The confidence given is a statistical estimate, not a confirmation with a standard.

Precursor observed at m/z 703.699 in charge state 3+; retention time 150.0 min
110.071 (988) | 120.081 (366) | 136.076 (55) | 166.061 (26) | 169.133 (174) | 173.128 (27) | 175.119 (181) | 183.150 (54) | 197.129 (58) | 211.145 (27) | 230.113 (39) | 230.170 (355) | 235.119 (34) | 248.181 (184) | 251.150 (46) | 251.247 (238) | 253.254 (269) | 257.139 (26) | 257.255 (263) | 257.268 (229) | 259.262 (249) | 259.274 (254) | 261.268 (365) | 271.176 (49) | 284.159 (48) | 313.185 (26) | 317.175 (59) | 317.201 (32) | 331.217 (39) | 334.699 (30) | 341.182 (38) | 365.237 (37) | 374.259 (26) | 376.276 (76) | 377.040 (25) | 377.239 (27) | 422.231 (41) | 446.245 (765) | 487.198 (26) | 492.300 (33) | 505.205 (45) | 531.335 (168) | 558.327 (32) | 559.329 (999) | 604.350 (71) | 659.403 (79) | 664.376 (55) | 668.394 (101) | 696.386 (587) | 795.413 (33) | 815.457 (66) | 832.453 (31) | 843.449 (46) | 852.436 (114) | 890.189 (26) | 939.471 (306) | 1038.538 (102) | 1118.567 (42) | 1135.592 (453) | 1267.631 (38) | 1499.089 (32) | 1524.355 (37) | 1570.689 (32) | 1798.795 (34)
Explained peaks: 175.119 (y1 +R), 664.376 (y6), 795.413 (y7 +M), 852.436 (y8 +G), 939.471 (y9 +S), 1038.538 (y10 +V), 1135.592 (y11 +P), 331.217 (b1 +(+229.16)-T), 446.245 (b2 +D), 559.329 (b3 +I), 696.386 (b4 +H), 843.449 (b5 +F), 422.231 (b5++), 271.176 (y2-NH3), 1118.567 (y11-NH3), 531.335 (a3), 668.394 (a4), 815.457 (a5), 169.133 (PV-CO internal), 197.129 (PV internal), 230.113 (TGA internal), 251.150 (IH internal), 284.159 (PVS internal), 341.182 (PVSG internal), 110.071 (imm H), 120.081 (imm F), 230.170 (intact tag)
Sequences that fit: {"(+229.16)-TDIHFMPVSGMTGAFLR": "99%"}
Mods: a TMT 6/10/11-plex tag on the N-terminus; Elemental formula: C92[13C]4H150N23[15N]O25S2; Monoisotopic mass: 2108.0750 Da; Share of listed intensity explained: 67%; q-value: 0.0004; From protein: Peptide chain release factor subunit 3 (MGAL_10B041254, A0A8B6GPZ6); Observed mass: 2108.075 Da; Residues whose order the peaks leave open: T12-L16

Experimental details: Sample species: Mytilus galloprovincialis. Recorded for this sample: material: oocytes; multiplexed conditions: seawater control, DMSO 1.5 M, ethylene glycol 1.5 M, each cryoprotectant with flash freezing or monitored slow freezing; fraction: 8. The digestion used trypsin. MS/MS acquired on LTQ Orbitrap Elite.